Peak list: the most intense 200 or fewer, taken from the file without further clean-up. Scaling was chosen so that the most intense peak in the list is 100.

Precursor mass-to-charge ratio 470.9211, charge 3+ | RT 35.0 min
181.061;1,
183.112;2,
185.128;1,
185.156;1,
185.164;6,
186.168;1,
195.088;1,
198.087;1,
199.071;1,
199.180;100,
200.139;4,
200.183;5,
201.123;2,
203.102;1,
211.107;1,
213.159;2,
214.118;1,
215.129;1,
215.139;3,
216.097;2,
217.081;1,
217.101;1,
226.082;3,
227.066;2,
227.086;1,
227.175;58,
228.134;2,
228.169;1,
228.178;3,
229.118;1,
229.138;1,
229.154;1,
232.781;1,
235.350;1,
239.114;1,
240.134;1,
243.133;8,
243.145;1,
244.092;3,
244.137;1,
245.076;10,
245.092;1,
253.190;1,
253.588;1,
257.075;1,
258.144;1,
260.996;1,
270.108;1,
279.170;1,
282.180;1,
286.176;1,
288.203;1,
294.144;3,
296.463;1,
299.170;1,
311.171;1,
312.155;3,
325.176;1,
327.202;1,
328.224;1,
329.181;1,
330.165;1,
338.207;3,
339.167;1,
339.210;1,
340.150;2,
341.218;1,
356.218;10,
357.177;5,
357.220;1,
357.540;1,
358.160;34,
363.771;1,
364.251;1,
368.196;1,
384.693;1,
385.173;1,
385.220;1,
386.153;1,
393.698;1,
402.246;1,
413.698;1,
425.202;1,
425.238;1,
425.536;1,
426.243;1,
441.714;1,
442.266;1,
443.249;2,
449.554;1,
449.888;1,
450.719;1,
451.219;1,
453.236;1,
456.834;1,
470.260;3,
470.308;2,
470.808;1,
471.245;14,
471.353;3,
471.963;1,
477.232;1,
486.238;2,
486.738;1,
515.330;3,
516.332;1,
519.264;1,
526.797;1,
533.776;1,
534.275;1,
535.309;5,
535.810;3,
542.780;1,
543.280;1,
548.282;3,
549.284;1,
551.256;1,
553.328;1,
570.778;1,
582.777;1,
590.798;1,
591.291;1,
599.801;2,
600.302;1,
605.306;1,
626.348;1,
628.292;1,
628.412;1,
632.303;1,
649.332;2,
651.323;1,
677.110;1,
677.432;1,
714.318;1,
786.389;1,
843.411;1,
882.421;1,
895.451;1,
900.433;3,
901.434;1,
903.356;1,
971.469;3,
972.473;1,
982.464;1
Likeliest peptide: LVNLAGGHTPFER [90%]
Chemical formula: C63H99N19O18
Calculated monoisotopic mass: 1409.7415 Da
Precursor mass error: -0.1 ppm
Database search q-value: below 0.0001
Matched peaks: [(185.164, "a2+"), (548.282, "y4+"), (971.469, "y9+"), (900.433, "y8+"), (599.801, "y11++"), (649.332, "y5+"), (486.238, "y9++"), (213.159, "b2+"), (972.473, "y9+ M+1"), (327.202, "b3+"), (450.719, "y8++"), (901.434, "y8+ M+1"), (591.291, "y11-NH3++"), (441.714, "y8-H2O++"), (600.302, "y11++ M+1"), (486.738, "y9++ M+1"), (477.232, "y9-H2O++"), (542.780, "y10++"), (384.693, "y6-H2O++"), (393.698, "y6++"), (786.389, "y6+"), (549.284, "y4+ M+1"), (543.280, "y10++ M+1"), (451.219, "y8++ M+1"), (590.798, "y11-H2O++"), (186.168, "a2+ M+1"), (882.421, "y8-H2O+"), (533.776, "y10-H2O++"), (534.275, "y10-H2O++ M+1"), (632.303, "y5-NH3+"), (843.411, "y7+"), (413.698, "y7-NH3++")]
Looks chimeric with: TEKPGDPEKASLLLNIR, charge 4, m/z 471.02; its peaks: y2+ 288.203, y3+ 402.246, y4+ 515.330, b6+ 628.292, y5+ 628.412

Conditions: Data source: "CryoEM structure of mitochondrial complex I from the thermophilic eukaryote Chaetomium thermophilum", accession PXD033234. The specimen is from Thermochaetoides thermophila. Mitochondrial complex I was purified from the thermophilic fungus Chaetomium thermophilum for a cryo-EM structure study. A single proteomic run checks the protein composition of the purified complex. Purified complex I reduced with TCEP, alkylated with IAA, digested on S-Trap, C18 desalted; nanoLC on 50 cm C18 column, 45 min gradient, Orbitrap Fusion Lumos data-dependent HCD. The sample: material: purified mitochondrial complex I. Enzyme: trypsin. The instrument was Orbitrap Fusion Lumos, and the fragmentation method was HCD.